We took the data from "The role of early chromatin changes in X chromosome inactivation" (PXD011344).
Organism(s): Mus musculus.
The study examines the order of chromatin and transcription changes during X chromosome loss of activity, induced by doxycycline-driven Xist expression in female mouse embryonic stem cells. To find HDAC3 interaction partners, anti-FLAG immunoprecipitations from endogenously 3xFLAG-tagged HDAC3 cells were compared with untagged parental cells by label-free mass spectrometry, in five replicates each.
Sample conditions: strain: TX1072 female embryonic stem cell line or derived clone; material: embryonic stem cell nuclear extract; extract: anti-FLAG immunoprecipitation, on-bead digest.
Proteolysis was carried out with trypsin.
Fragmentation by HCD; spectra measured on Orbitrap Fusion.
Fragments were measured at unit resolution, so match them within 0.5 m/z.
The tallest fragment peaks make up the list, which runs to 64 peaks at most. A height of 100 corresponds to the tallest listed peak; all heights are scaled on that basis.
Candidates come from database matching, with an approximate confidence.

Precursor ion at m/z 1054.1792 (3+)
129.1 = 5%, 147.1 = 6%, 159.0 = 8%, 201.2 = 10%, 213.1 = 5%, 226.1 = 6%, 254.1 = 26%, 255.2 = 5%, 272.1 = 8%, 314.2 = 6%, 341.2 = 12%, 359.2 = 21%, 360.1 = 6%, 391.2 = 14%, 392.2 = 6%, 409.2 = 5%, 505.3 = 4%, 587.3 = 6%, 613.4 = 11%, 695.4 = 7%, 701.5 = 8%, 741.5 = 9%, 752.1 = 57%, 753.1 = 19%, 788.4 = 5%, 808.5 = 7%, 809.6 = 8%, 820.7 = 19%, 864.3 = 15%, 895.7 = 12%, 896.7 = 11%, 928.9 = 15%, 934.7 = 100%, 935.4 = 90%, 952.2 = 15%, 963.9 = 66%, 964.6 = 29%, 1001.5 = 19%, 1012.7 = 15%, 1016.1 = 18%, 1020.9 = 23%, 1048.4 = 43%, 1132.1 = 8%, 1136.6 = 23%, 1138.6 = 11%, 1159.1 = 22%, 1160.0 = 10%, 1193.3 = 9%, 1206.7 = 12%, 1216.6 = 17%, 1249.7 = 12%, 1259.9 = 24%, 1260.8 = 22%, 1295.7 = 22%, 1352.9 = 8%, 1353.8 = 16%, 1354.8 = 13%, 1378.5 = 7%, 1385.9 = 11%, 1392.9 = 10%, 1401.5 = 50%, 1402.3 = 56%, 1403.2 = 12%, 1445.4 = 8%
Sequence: ASLSPDASDFEHITADTPSRPLSATSN(deam)PFK
Confidence in the match: outside chance, 30%
Not ruled out: ASLSPDASDFEHITADTPSRPLSATSNPFK with an M+1 precursor, outside chance, 5%
Assignments (best match): 129.1 = y1-H2O; 147.1 = y1; 159.0 = b2; 272.1 = b3; 341.2 = b4-H2O; 359.2 = b4; 360.1 = b4 isotope; 391.2 = y3; 864.3 = y24+++; 934.7 = y26+++; 963.9 = y27+++; 1001.5 = y28+++; 1020.9 = y19++; 1048.4 = p-H2O+++; 1159.1 = y21++; 1216.6 = y22++; 1259.9 = y23++; 1295.7 = y24++; 1385.9 = b27++; 1392.9 = y26-H2O++; 1401.5 = y26++; 1445.4 = y27++